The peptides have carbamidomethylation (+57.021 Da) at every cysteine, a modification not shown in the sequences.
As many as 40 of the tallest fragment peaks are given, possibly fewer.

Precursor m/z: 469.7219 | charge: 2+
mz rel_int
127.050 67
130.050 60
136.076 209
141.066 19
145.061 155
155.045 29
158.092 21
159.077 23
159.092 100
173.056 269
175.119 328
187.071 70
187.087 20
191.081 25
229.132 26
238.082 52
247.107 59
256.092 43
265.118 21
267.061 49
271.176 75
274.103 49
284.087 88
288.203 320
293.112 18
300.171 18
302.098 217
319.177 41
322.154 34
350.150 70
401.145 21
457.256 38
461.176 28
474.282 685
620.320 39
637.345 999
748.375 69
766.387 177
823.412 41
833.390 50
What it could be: {"DGQ(deam)YWIR": "near certain, 99%"}
Mods: deamidation on Q3 | Calculated mass: 937.4294 Da | Precursor mass error: -0.1 ppm | Share of listed intensity explained: 88% | Protein match: Malonate--CoA ligase ACSF3, mitochondrial (ACSF3, Q4G176) | Location: 463-469 | Measured neutral mass: 937.429 Da
Ions assigned:
immonium Y 136.076
a2 145.061
b2-H2O 155.045
y1-NH3 158.092
int GQ(deam)-CO 159.077
immonium W 159.092
b2 173.056
y1 175.119
int GQ(deam) 187.071
int Q(deam)Y-CO 265.118
y2-NH3 271.176
a3 274.103
b3-H2O 284.087
y2 288.203
int Q(deam)Y 293.112
int WI 300.171
b3 302.098
y4 2+ 319.177
int YW-CO 322.154
int YW 350.150
y3-NH3 457.256
y3 474.282
y4-NH3 620.320
y4 637.345
y5 766.387
y6 823.412

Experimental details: This sample is of Homo sapiens origin. Protein digestion was performed with trypsin. The method of fragmentation was HCD.